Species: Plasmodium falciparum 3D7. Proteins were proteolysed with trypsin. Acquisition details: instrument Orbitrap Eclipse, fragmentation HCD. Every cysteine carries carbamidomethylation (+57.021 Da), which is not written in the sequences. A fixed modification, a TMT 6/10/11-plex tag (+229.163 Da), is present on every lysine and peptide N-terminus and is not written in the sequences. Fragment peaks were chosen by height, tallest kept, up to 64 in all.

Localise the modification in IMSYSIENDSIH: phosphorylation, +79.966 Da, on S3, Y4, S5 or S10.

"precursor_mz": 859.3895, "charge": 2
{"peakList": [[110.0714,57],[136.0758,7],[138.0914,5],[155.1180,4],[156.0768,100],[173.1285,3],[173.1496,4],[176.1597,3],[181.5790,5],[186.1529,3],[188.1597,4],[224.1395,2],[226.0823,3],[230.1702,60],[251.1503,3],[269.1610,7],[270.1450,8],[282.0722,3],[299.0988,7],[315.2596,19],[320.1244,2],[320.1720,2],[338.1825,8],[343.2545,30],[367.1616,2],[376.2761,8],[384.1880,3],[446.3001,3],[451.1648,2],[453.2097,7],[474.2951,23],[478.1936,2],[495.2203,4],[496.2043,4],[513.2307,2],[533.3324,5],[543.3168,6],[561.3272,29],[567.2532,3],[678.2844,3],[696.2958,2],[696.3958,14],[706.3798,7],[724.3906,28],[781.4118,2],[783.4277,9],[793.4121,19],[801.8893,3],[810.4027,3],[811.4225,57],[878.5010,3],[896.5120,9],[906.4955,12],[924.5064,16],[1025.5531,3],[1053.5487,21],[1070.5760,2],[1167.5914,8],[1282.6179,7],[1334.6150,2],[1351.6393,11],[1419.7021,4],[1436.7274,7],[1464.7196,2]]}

The ion evidence from b(5) at 811.4225, b(6) at 924.5064 and b(7) at 1053.5487 matches a modified S10 and not a modification on S5. Compatible with b(4) at 724.3906, b(5) at 811.4225 and b(7) at 1053.5487: S10. Not compatible: Y4. A fit to b(3) at 561.3272, b(4) at 724.3906 and b(5) at 811.4225 is obtained with S10 and not with S3. The site is S10: IMSYSIENDS[+79.9663]IH.

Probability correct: 99%
Explained peaks:
156.0768	y(1)
269.1610	y(2)
343.2545	b(1)
474.2951	b(2)
561.3272	b(3)
724.3906	b(4)
811.4225	b(5)
924.5064	b(6)
1053.5487	b(7)
1167.5914	b(8)
1282.6179	b(9)
251.1503	y(2)-H2O
338.1825	y(3)-H3PO4
453.2097	y(4)-H3PO4
567.2532	y(5)-H3PO4
696.2958	y(6)-H3PO4
543.3168	b(3)-H2O
706.3798	b(4)-H2O
793.4121	b(5)-H2O
906.4955	b(6)-H2O
1351.6393	b(10)-H3PO4
1464.7196	b(11)-H3PO4
315.2596	a(1)
446.3001	a(2)
533.3324	a(3)
696.3958	a(4)
783.4277	a(5)
896.5120	a(6)
1025.5531	a(7)
810.4027	parent-H3PO4++
110.0714	H immonium
136.0758	Y immonium
230.1702	cleaved tag